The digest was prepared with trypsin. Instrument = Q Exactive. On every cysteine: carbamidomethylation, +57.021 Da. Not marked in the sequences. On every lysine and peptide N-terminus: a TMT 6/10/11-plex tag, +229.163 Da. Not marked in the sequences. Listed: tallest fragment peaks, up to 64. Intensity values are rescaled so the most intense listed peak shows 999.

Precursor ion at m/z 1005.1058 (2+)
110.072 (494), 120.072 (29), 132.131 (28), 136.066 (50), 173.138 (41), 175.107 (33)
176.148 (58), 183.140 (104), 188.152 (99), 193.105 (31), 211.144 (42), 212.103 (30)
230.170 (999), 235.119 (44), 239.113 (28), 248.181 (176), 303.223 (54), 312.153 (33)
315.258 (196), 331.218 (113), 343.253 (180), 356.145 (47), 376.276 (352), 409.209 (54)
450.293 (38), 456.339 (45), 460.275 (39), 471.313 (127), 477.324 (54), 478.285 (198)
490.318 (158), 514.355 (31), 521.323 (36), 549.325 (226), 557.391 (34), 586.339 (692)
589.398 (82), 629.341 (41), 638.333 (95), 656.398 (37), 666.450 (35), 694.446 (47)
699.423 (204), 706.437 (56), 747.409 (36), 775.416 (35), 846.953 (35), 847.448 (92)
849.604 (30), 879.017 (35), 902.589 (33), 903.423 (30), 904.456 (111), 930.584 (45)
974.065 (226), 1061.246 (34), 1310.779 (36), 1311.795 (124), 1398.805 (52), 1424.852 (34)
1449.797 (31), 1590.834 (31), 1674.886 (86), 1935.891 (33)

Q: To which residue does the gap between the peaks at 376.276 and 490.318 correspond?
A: The interval measures 114.042 and matches asparagine (N), residue mass 114.043.

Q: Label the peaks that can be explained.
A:
376.276	y1 +K
490.318	y2 +N
902.589	y6
1310.779	y10
343.253	b1 +I
471.313	b2 +Q
586.339	b3 +D
699.423	b4 +L
315.258	a1
312.153	int. PVD
409.209	int. PPVD
230.170	cleaved tag

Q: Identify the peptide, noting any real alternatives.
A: IQDLPPVDLSLVNK, near certain, 99%